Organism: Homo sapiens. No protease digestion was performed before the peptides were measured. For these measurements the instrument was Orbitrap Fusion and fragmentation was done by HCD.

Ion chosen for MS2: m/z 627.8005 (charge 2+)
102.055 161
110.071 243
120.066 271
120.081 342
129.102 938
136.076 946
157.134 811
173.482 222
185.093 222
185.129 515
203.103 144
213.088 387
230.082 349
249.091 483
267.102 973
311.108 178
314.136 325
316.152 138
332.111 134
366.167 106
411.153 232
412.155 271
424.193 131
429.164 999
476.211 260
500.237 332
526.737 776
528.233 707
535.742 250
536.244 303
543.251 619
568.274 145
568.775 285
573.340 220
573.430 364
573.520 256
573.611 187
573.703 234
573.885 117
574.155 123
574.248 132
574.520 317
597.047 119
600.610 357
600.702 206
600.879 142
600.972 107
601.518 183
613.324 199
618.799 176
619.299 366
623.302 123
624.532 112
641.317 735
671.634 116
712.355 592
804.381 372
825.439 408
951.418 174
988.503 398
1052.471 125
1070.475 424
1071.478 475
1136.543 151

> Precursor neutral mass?
With 1.00728 as the proton mass, (m/z − 1.00728) × 2 = 1253.586 Da.

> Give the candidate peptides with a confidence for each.
ALPDTDVLYM(+15.99)T
P(correct): 99%

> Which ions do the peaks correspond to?
ion	m/z
y1-H2O	102.055
y1	120.066
imm Y	136.076
a2	157.134
b2	185.129
y2-CH4SO	203.103
y2-H2O	249.091
y2	267.102
internal PDT	314.136
internal TDV	316.152
internal DTD	332.111
y3-CH4SO	366.167
y3-H2O	412.155
internal LYM(+15.99)	424.193
internal PDTD	429.164
internal PDTDV	528.233
y4	543.251
p-H2O++	618.799
internal PDTDVL	641.317
b7	712.355
b8	825.439
b9	988.503
y9-H2O	1052.471
y9	1070.475
y9 iso1	1071.478

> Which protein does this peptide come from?
Multifunctional protein CAD (CAD, P27708), residues 2135 to 2145.

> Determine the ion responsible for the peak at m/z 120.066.
At m/z 120.066: y1, corresponding to the last residue (T), charge 1+.

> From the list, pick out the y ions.
y1, y2, y4 and y9.

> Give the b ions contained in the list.
b2, b7, b8 and b9.